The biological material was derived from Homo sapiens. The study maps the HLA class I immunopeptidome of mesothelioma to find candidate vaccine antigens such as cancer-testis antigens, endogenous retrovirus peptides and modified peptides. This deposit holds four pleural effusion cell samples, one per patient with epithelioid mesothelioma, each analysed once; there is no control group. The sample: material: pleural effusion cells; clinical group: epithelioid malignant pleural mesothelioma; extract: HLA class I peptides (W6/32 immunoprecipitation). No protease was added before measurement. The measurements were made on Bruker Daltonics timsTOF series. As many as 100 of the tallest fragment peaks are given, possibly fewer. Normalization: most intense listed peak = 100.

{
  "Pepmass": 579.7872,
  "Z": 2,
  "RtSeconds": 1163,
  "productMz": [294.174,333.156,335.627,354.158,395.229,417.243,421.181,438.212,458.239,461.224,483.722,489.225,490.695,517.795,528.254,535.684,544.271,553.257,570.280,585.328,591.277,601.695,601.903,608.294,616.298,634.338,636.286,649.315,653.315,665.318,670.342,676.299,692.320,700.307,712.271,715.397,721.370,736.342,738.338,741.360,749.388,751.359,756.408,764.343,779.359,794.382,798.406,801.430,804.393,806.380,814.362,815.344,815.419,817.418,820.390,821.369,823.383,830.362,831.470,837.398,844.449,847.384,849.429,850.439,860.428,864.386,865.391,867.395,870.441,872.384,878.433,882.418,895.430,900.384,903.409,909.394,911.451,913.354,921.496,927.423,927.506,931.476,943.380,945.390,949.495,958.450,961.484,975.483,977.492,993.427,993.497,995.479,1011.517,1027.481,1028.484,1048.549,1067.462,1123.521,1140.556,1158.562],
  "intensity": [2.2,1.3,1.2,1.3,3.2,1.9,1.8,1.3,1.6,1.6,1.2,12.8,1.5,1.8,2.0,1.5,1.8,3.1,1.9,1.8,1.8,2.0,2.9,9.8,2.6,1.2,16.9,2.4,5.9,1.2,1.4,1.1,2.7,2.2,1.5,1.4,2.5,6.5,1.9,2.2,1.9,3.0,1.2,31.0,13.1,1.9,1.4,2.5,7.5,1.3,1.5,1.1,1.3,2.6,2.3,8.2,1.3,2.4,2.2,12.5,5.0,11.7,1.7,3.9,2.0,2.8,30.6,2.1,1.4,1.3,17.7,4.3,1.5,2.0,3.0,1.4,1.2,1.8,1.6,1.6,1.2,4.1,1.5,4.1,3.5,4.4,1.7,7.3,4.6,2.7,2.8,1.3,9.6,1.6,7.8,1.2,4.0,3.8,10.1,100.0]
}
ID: TRCQFQTKF [almost certain, 99%]
Formula: C51H79N15O14S
Error: -4.6 ppm
Matched intensity: 53%
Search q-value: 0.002
Protein match: Golgin subfamily A member 7 (GOLGA7, Q7Z5G4)
Residues: 22-30
Observed mass: 1157.560 Da
Labelled peaks: 294.174 (y2); 395.229 (y3); 670.342 (y5); 798.406 (y6); 489.225 (b4); 636.286 (b5); 764.343 (b6); 865.391 (b7); 993.497 (b8); 653.315 (y5-NH3); 847.384 (b7-H2O); 975.483 (b8-H2O); 333.156 (a3); 461.224 (a4); 608.294 (a5); 736.342 (a6); 837.398 (a7); 1158.562 (prec)